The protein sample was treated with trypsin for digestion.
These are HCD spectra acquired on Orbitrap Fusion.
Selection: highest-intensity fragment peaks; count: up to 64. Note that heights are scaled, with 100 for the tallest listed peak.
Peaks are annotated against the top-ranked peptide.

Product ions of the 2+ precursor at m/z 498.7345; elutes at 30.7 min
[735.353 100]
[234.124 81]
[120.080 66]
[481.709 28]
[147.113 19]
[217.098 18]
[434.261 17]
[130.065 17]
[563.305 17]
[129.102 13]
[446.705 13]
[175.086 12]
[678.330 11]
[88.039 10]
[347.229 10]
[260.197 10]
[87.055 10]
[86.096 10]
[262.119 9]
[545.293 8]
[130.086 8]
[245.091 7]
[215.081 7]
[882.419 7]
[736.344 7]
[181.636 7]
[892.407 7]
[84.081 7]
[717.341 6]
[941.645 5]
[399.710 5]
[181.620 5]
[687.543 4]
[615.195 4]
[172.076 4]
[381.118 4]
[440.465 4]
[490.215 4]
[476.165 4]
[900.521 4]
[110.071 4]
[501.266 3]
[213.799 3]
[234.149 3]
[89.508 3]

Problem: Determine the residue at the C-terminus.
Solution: Lysine, written K.

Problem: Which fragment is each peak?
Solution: 84.081: K-NH3 immonium | 86.096: L/I immonium | 87.055: a1 | 88.039: D immonium | 120.080: F immonium | 129.102: y1-H2O | 130.086: y1-NH3 | 147.113: y1 | 234.124: a2 | 245.091: b2-NH3 | 260.197: y2 | 262.119: b2 | 347.229: y3 | 434.261: y4 | 545.293: y5-H2O | 563.305: y5 | 678.330: y6 | 717.341: y7-H2O | 735.353: y7 | 882.419: y8

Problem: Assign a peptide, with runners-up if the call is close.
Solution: NFGDESSLK
Match probability: 0.99
Other candidates: none close

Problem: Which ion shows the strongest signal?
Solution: Peak m/z 735.353 -> y7: the last 7 residues (GDESSLK), charge 1+.

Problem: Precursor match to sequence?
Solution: Theoretical m/z 498.7353; mass error -1.5 ppm.

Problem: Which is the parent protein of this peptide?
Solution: bZIP transcription factor 30 (BZIP30, Q9SIG8), residues 310 to 318; it is shared, with other genes numbering 2.

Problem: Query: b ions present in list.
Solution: b2.